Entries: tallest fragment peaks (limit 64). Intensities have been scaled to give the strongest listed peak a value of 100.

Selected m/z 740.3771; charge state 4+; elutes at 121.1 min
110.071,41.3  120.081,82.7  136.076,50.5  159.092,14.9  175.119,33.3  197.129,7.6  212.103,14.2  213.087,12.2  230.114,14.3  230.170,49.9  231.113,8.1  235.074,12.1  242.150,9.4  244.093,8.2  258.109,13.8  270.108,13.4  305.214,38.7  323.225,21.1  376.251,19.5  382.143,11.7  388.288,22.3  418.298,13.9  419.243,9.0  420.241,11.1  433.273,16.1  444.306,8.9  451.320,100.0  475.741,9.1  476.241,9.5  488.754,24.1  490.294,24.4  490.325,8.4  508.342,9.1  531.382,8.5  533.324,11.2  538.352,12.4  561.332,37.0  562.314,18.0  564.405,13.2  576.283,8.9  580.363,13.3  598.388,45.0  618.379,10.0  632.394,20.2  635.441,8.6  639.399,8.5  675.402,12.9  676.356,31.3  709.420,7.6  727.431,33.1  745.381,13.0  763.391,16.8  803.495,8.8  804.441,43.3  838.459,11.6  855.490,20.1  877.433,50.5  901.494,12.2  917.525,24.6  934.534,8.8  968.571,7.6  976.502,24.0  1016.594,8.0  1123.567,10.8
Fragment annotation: 451.320 [y(1)], 598.388 [y(2)], 727.431 [y(3)], 855.490 [y(4)], 968.571 [y(5)], 376.251 [b(1)], 433.273 [b(2)], 490.294 [b(3)], 561.332 [b(4)], 676.356 [b(5)], 763.391 [b(6)], 877.433 [b(7)], 976.502 [b(8)], 1123.567 [b(9)], 709.420 [y(3)-H2O], 838.459 [y(4)-NH3], 419.243 [y(4)-H2O++], 745.381 [b(6)-H2O], 212.103 [internal-QT-H2O], 230.114 [internal-QT], 235.074 [internal-SM(ox)], 242.150 [internal-QI], 244.093 [internal-GAN(deam)], 258.109 [internal-EQ], 382.143 [internal-FSM(ox)], 120.081 [immonium F], 305.214 [tag ion]
Matches:
1) (tmtpro)-AGGAN(deam)SNVFSM(ox)FEQTQIQEFK(tmtpro) - 98%
Mods: a TMTpro tag on the N-terminus, deamidation on N5, oxidation on M11 and a TMTpro tag on K21 | Monoisotopic mass: 2957.4726 Da | Matched intensity: 52%

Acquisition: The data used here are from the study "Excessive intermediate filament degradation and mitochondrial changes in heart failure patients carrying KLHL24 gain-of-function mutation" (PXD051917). The sample analysed here came from Homo sapiens. Protein digestion was performed with trypsin. The measurements used Orbitrap Exploris 480 as the mass spectrometer and HCD for fragmentation.